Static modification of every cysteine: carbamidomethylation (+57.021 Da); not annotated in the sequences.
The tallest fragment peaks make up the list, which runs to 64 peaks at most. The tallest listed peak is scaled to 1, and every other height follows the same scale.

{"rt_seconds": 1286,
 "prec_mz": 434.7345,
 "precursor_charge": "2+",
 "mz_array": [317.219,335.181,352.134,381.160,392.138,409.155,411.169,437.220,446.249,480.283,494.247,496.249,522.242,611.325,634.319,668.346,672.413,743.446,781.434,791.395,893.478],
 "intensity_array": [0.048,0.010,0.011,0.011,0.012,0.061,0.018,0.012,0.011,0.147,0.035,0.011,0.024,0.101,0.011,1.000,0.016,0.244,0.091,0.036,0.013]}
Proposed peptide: SLGMYGLK (prob. 99%)
Formula: C39H65N9O11S
Calculated monoisotopic mass: 867.4524 Da
Precursor error: +2.3 ppm
Matched intensity: 76%
Order not shown by the fragments: G6-K8
Peak labels:
| m/z | ion |
|---|---|
| 317.219 | y3 |
| 480.283 | y4 |
| 611.325 | y5 |
| 668.346 | y6 |
| 781.434 | y7 |
| 352.134 | int GMY |
| 409.155 | int GMYG |

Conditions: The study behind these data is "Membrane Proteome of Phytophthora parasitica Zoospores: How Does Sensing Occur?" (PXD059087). The sample was taken from Phytophthora nicotianae. Recorded for this sample: material: zoospore flagella membrane fraction; time: zoospore stage; medium: V8 liquid medium, then 2% water agar for 7 days, zoospores released in water; extract: membrane-enriched (Mem-PER), SDS-PAGE gel band in-gel tryptic digest. Enzymatic digestion was performed using trypsin. What were the spectra measured on? timsTOF Pro.